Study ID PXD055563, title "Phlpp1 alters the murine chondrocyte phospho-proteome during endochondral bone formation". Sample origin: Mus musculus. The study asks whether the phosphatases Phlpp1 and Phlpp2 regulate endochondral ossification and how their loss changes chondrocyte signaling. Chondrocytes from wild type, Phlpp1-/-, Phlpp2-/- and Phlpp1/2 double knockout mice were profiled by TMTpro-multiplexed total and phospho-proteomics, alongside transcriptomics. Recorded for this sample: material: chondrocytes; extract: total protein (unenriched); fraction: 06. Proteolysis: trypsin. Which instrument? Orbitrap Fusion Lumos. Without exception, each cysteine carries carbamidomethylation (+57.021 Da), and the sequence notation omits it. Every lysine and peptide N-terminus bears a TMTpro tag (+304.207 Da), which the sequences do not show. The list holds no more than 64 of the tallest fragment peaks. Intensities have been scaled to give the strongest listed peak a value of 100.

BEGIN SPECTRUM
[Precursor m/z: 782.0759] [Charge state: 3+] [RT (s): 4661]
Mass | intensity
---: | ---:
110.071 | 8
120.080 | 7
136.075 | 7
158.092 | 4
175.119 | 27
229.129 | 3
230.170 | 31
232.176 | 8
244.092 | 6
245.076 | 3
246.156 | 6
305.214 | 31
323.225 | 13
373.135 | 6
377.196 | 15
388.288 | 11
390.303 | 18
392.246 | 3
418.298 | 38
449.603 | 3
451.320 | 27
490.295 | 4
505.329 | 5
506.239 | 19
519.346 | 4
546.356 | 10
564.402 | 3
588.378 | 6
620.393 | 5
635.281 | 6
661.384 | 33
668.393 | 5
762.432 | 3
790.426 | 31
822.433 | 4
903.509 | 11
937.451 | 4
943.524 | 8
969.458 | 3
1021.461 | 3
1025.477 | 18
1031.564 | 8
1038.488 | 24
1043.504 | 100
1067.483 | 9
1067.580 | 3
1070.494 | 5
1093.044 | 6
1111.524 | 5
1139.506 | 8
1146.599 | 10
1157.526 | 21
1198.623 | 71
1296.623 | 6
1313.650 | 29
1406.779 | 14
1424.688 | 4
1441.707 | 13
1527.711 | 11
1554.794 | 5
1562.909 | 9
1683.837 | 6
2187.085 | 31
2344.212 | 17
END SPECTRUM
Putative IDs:
#1 LQDEIQN[Deamidated]MKEEMAR (99%)
Modifications: deamidation on N7; Molecular formula: C86[13C]14H168N22[15N]4O33S2; Precursor error: -0.0 ppm; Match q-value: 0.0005; Protein match: Vimentin (Vim, P20152); Measured neutral mass: 2343.206 Da
Fragment ions:
- y1, 175.12
- y2, 246.16
- y3, 377.20
- y4, 506.24
- y5, 635.28
- y6, 1067.58
- y7, 1198.62
- y8, 1313.65
- y9, 1441.71
- y10, 1554.79
- y11, 1683.84
- b1, 418.30
- b2, 546.36
- b3, 661.38
- b4, 790.43
- b5, 903.51
- b6, 1031.56
- b7, 1146.60
- y1-NH3, 158.09
- y2-NH3, 229.13
- y8-NH3, 1296.62
- y9-NH3, 1424.69
- a1, 390.30
- a4, 762.43
- p, 2344.21
- int. QD, 244.09
- int. DE, 245.08
- int. QDE, 373.14
- int. MKEE, 822.43
- tag ion, 305.21